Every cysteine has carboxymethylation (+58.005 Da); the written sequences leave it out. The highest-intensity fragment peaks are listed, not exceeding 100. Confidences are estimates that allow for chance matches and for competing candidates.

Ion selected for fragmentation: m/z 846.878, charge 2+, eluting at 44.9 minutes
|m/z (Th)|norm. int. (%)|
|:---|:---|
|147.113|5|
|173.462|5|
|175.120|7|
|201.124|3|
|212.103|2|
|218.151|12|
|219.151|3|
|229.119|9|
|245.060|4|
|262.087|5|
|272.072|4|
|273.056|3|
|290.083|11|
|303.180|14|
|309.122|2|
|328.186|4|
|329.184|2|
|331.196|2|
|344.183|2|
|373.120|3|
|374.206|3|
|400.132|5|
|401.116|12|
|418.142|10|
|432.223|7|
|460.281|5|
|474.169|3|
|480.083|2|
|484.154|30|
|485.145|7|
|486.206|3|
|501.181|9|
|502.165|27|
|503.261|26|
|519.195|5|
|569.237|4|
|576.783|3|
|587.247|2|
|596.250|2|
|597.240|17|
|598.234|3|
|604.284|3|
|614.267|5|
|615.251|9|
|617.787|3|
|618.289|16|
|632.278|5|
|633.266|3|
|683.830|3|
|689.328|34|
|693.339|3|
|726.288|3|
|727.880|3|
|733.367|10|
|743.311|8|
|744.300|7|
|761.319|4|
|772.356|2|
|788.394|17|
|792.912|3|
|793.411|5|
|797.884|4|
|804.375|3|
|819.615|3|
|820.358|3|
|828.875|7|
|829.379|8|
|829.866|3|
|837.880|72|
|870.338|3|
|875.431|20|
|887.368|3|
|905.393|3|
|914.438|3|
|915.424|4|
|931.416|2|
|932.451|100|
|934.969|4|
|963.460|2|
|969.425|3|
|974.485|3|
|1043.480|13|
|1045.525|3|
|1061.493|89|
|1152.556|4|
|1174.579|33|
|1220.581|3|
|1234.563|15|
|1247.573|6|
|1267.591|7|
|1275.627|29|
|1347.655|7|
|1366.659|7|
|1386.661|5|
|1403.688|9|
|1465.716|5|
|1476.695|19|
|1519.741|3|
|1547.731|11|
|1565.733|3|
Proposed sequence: QCQTLEGSVADAEQR
Chance of being right: 99%
Mods: only the fixed ones
Share of listed intensity explained: 67%
Bond coverage: 13 of 14
Neutral mass: 1691.741 Da
Matched peaks:
m/z 175.12: y1+
m/z 262.09: a2+
m/z 272.07: b2-H2O+
m/z 273.06: b2-NH3+
m/z 290.08: b2+
m/z 303.18: y2+
m/z 344.18: int TLE
m/z 400.13: b3-H2O+
m/z 401.12: b3-NH3+
m/z 418.14: b3+
m/z 432.22: y3+
m/z 501.18: b4-H2O+
m/z 502.17: b4-NH3+
m/z 503.26: y4+
m/z 519.20: b4+
m/z 604.28: a5+
m/z 614.27: b5-H2O+
m/z 615.25: b5-NH3+
m/z 618.29: y5+
m/z 632.28: b5+
m/z 689.33: y6+
m/z 693.34: y13-H2O++
m/z 743.31: b6-H2O+
m/z 744.30: b6-NH3+
m/z 761.32: b6+
m/z 788.39: y7+
m/z 837.88: p-H2O++
m/z 875.43: y8+
m/z 887.37: b8-H2O+
m/z 914.44: y9-H2O+
m/z 915.42: y9-NH3+
m/z 932.45: y9+
m/z 1043.48: y10-H2O+
m/z 1061.49: y10+
m/z 1174.58: y11+
m/z 1275.63: y12+
m/z 1386.66: y13-NH3+
m/z 1403.69: y13+

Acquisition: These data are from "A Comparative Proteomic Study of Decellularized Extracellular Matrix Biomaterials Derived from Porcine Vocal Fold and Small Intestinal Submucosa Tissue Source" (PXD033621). Derived from Sus scrofa. Recorded for this sample: material: vocal fold; treatment: decellularized. The peptides result from digestion with trypsin. The instrument used was Orbitrap Fusion.